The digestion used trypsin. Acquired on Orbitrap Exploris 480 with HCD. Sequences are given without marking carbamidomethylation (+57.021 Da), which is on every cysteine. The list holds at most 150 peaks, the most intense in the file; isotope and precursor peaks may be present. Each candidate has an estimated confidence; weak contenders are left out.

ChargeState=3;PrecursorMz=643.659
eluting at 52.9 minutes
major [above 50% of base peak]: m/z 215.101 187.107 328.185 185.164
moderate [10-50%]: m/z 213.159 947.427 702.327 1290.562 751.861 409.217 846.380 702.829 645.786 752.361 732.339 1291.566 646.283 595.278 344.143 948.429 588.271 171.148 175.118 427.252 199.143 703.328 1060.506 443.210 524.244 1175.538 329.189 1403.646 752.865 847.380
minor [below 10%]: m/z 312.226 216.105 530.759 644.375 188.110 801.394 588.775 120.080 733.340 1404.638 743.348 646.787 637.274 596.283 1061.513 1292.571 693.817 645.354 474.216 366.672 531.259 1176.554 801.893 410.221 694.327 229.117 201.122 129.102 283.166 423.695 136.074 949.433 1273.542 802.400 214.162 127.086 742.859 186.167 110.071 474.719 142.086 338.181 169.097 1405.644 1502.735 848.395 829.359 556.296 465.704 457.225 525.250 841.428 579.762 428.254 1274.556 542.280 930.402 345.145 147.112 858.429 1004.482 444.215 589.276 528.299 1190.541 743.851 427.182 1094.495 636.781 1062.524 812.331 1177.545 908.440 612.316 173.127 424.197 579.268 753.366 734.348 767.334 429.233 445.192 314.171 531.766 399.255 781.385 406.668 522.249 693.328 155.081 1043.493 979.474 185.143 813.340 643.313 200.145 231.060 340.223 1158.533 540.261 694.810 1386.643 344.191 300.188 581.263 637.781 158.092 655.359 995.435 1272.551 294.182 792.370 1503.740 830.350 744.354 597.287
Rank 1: DVLVVIDDLTNHADAYR 0.99
Chemical formula: C84H133N23O29; Bond coverage: 15 of 16; Order taken from the database: D1-V2
Fragment assignments:
  110.071 imm(H)
  136.074 imm(Y)
  158.092 y(1)-NH3
  171.148 int. VV-CO
  175.118 y(1)
  185.164 int. VL-CO
  186.167 int. VL-CO 13C
  187.107 a(2)
  188.110 a(2) 13C
  199.143 int. VV
  200.145 int. VV 13C
  201.122 int. ID-CO
  213.159 int. VL
  214.162 int. VL 13C
  215.101 b(2)
  216.105 b(2) 13C
  229.117 int. ID
  231.060 int. DD
  300.188 a(3)
  312.226 int. VLV
  328.185 b(3)
  329.189 b(3) 13C
  338.181 y(2)
  344.143 int. IDD
  345.145 int. IDD 13C
  366.672 y(6)²⁺
  399.255 a(4)
  409.217 y(3)
  410.221 y(3) 13C
  423.695 y(7)²⁺
  424.197 y(7)²⁺ 13C
  427.252 b(4)
  428.254 b(4) 13C
  443.210 int. VIDD
  444.215 int. VIDD 13C
  445.192 int. DDLT
  457.225 int. IDDL
  465.704 y(8)-NH3²⁺
  474.216 y(8)²⁺
  474.719 y(8)²⁺ 13C
  522.249 y(9)-NH3²⁺
  524.244 y(4)
  525.250 y(4) 13C
  530.759 y(9)²⁺
  531.259 y(9)²⁺ 13C
  579.268 y(10)-H2O²⁺
  579.762 y(10)-NH3²⁺
  588.271 y(10)²⁺
  588.775 y(10)²⁺ 13C
  589.276 y(10)²⁺ 13C2
  595.278 y(5)
  596.283 y(5) 13C
  597.287 y(5) 13C2
  636.781 y(11)-H2O²⁺
  637.274 y(11)-NH3²⁺
  637.781 y(11)-NH3²⁺ 13C
  645.786 y(11)²⁺
  646.283 y(11)²⁺ 13C
  646.787 y(11)²⁺ 13C2
  693.328 y(12)-H2O²⁺
  693.817 y(12)-NH3²⁺
  702.327 y(12)²⁺
  702.829 y(12)²⁺ 13C
  703.328 y(12)²⁺ 13C2
  732.339 y(6)
  733.340 y(6) 13C
  734.348 y(6) 13C2
  742.859 y(13)-H2O²⁺
  743.348 y(13)-NH3²⁺
  743.851 y(13)-NH3²⁺ 13C
  744.354 y(13)-NH3²⁺ 13C2
  751.861 y(13)²⁺
  752.361 y(13)²⁺ 13C
  752.865 y(13)²⁺ 13C2
  753.366 y(13)²⁺ 13C3
  801.394 y(14)²⁺
  801.893 y(14)²⁺ 13C
  802.400 y(14)²⁺ 13C2
  829.359 y(7)-NH3
  846.380 y(7)
  847.380 y(7) 13C
  930.402 y(8)-NH3
  947.427 y(8)
  948.429 y(8) 13C
  949.433 y(8) 13C2
  1043.493 y(9)-NH3
  1060.506 y(9)
  1061.513 y(9) 13C
  1062.524 y(9) 13C2
  1175.538 y(10)
  1272.551 y(11)-H2O
  1273.542 y(11)-NH3
  1274.556 y(11)-NH3 13C
  1290.562 y(11)
  1291.566 y(11) 13C
  1292.571 y(11) 13C2
  1403.646 y(12)
  1404.638 y(12) 13C
  1405.644 y(12) 13C2